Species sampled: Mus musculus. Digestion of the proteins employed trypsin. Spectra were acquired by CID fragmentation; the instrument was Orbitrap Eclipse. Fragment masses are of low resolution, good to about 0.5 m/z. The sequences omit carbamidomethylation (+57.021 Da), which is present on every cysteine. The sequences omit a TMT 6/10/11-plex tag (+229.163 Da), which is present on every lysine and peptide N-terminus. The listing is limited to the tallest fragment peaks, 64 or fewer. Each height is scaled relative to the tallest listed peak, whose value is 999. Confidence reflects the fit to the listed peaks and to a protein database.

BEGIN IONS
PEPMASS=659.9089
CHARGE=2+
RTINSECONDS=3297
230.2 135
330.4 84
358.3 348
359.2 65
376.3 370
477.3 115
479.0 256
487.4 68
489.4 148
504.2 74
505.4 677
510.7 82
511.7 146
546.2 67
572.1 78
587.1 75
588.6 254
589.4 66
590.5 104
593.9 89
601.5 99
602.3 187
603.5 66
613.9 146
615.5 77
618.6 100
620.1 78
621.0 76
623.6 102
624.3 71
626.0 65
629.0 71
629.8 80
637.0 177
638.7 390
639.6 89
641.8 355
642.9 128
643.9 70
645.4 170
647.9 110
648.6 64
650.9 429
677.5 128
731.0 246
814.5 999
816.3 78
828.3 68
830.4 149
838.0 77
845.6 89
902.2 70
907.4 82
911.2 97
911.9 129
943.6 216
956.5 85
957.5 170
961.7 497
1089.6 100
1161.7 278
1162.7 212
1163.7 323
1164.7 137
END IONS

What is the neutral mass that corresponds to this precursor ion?
Neutral mass: 1317.803 Da; formula: (m/z − 1.00728) × 2.

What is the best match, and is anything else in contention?
QFPEVIK, probability 98%

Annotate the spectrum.
376.3 y(1), 489.4 y(2), 588.6 y(3), 814.5 y(5), 961.7 y(6), 358.3 b(1), 505.4 b(2), 602.3 b(3), 830.4 b(5), 943.6 b(6), 487.4 b(2)-18, 477.3 a(2), 650.9 precursor-18^2+, 589.4 y(3) isotope, 603.5 b(3) isotope

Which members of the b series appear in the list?
b1, b2, b3, b5 and b6.

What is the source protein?
Bromodomain adjacent to zinc finger domain protein 2A (Baz2a, Q91YE5), residues 581 to 587.

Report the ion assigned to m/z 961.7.
The signal at m/z 961.7 corresponds to y(6), namely the last 6 residues (FPEVIK), charge 1+.